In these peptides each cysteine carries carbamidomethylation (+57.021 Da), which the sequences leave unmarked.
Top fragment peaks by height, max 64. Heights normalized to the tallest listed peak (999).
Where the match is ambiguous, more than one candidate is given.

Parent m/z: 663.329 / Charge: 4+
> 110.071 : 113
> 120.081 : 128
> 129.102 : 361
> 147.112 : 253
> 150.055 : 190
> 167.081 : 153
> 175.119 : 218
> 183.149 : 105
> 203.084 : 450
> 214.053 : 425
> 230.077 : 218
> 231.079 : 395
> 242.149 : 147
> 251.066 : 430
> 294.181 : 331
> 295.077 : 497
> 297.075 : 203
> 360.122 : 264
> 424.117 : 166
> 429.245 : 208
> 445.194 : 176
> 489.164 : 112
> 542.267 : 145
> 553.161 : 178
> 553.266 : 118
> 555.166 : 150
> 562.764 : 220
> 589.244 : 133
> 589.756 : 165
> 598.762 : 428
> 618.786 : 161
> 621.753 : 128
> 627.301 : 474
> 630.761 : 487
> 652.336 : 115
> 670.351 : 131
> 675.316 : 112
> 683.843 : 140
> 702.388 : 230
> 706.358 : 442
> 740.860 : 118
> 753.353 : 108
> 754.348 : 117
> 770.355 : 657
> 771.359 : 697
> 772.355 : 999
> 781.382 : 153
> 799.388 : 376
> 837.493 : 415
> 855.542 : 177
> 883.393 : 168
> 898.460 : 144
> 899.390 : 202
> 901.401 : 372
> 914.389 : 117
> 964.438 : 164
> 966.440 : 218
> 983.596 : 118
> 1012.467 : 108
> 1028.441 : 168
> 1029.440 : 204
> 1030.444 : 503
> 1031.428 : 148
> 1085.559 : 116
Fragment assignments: y11(2+) 627.301, b7 799.388, y6 702.388, b18-NH3(2+) 966.440, y1 175.119, y11-NH3(2+) 618.786, b7-H2O 781.382, b8 898.460, y12(2+) 683.843, b6 670.351, b5-H2O 553.266, y13(2+) 740.860, b6-H2O 652.336, imm H 110.071
Peptide: EGDRIVEVNGTNIGNENHSQVVNR - probable
Chemical formula: C107H176N38O41
Calculated mass: 2649.2855 Da
Explained intensity: 17%
Backbone bonds with an ion: 8 of 23
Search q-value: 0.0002
Measured neutral mass: 2649.287 Da
Residues whose order the peaks leave open: E1-V6, N9-T11, G14-H18, S19-N23

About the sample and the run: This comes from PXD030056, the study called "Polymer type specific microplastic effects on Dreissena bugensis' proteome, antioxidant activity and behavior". The sample was prepared from Dreissena rostriformis bugensis. Recorded for this sample: material: digestive gland. The protease used was trypsin. Note that the instrument was Q Exactive HF-X.